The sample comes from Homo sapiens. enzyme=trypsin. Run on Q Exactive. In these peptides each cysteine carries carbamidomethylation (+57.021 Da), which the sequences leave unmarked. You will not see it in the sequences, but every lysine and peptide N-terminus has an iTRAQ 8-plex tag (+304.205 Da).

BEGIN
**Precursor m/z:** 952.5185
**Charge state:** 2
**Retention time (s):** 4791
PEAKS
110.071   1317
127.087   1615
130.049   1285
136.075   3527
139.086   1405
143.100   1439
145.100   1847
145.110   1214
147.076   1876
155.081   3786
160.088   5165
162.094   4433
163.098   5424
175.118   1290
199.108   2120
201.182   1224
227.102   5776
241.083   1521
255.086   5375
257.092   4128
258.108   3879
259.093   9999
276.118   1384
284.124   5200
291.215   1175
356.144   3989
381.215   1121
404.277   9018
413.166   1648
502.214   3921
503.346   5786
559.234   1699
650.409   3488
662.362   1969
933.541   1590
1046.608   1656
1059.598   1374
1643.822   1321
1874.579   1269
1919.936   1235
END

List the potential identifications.
1. VVFGPELVSLGPEEQ: high

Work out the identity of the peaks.
130.049: y1-NH3
147.076: y1
258.108: y2-H2O
259.093: y2-NH3
276.118: y2
284.124: internal GPE
356.144: internal PEE
404.277: b1
413.166: internal GPEE
502.214: y4
503.346: b2
559.234: y5
650.409: b3
933.541: b6
1046.608: b7

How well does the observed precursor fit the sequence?
Theoretical m/z 952.5196; mass error -1.1 ppm.

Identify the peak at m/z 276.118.
The identity of the m/z 276.118 peak is y2: the last 2 residues (EQ), charge 1+.

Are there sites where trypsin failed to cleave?
No, none.